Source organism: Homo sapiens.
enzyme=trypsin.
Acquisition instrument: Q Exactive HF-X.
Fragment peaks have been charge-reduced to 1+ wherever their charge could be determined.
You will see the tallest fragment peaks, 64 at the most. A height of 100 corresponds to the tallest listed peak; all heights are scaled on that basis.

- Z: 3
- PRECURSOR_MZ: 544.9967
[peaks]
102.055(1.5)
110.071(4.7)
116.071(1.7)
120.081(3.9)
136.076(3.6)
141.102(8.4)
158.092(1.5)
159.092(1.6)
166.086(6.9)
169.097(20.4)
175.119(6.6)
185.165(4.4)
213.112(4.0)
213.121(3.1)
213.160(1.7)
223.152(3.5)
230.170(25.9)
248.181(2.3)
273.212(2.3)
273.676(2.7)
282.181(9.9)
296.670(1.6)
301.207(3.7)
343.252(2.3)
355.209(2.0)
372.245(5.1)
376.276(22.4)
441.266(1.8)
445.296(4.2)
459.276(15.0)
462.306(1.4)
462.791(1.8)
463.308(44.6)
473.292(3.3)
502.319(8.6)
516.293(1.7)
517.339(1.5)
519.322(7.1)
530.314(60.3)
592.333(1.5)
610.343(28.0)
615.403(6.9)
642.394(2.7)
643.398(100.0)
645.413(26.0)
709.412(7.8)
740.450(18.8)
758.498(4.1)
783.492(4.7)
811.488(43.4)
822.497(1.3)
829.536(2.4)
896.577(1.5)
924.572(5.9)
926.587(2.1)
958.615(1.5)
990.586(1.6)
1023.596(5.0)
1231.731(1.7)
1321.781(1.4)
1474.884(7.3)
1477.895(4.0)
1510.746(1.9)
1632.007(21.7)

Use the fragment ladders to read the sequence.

Since the precursor at m/z 544.9967 has charge 3+, its neutral mass is 1631.968 Da.

y series, read from the C-terminus, starting from water plus a proton (19.018):
y1 376.276: +357.258 = K(+229.16)
y2 463.308: +87.032 = S
y3 610.343: +147.035 = M(+15.99)
y4 709.412: +99.069 = V
y5 822.497: +113.085 = L/I
y7 990.586: +168.089 = maybe A + P; order not shown
Final y -> MH+: 642.39 = unidentified residues

b ions read from the N-terminal end; the starting point is a proton (1.007):
b1 301.207: +300.200 = A with the terminal +229.16
b2 372.245: +71.038 = A
b3 459.276: +87.031 = S
b4 530.314: +71.038 = A
b5 643.398: +113.084 = L/I
b6 740.450: +97.052 = P
b7 811.488: +71.038 = A
b8 924.572: +113.084 = L/I

So the match is (+229.16)-AASALPALVM(+15.99)SK(+229.16), and its mass works out to 1631.969 Da. The steps do not tell L from I, so the letters chosen there are not shown by the ladders.

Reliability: 99%
Matched peaks: 376.276 [y1]; 463.308 [y2]; 610.343 [y3]; 709.412 [y4]; 355.209 [y4^2]; 822.497 [y5]; 990.586 [y7]; 301.207 [b1]; 372.245 [b2]; 459.276 [b3]; 530.314 [b4]; 643.398 [b5]; 740.450 [b6]; 811.488 [b7]; 924.572 [b8]; 445.296 [y2-H2O]; 223.152 [y2-H2O^2]; 592.333 [y3-H2O]; 296.670 [y3-H2O^2]; 645.413 [y4-CH4SO]; 758.498 [y5-CH4SO]; 829.536 [y6-CH4SO]; 926.587 [y7-CH4SO]; 441.266 [b3-H2O]; 273.212 [a1]; 502.319 [a4]; 615.403 [a5]; 783.492 [a7]; 896.577 [a8]; 141.102 [PA-CO internal]; 169.097 [PA internal]; 185.165 [LV-CO internal]; 213.160 [LV internal]; 282.181 [ALP internal]; 230.170 [tag ion]